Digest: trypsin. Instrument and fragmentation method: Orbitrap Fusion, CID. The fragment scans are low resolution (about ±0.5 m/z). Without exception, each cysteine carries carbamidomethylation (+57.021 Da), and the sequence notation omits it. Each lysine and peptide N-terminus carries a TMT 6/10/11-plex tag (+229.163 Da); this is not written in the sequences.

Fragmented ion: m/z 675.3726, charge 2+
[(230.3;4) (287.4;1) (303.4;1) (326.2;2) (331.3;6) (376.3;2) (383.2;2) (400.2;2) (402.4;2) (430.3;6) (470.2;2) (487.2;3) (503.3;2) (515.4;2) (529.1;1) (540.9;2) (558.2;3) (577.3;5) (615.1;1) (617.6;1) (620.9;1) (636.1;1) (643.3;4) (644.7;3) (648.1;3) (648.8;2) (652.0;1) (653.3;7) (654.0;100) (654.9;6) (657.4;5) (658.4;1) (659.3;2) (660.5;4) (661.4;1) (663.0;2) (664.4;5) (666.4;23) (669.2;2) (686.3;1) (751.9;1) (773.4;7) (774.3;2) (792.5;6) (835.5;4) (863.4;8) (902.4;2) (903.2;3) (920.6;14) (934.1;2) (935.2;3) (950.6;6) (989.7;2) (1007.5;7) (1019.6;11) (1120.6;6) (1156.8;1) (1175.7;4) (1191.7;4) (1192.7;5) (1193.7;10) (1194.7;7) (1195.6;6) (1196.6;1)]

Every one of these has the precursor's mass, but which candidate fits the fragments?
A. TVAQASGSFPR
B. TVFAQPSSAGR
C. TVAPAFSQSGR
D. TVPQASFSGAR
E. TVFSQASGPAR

The answer is E. Counting the matched b and y ions gives 6 for A, 10 for B, 8 for C, 7 for D and 16 for E.

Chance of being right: 99%
Annotated peaks: y(3)-17 at 326.2, b(1) at 331.3, y(4)-17 at 383.2, y(4) at 400.2, a(2) at 402.4, b(2) at 430.3, y(5) at 487.2, y(6) at 558.2, b(3) at 577.3, b(4) at 664.4, precursor-18(2+) at 666.4, y(8) at 773.4, y(8) iso1 at 774.3, b(5) at 792.5, a(6) at 835.5, b(6) at 863.4, y(9) at 920.6, b(7) at 950.6, b(8)-18 at 989.7, b(8) at 1007.5, y(10) at 1019.6, b(10) at 1175.7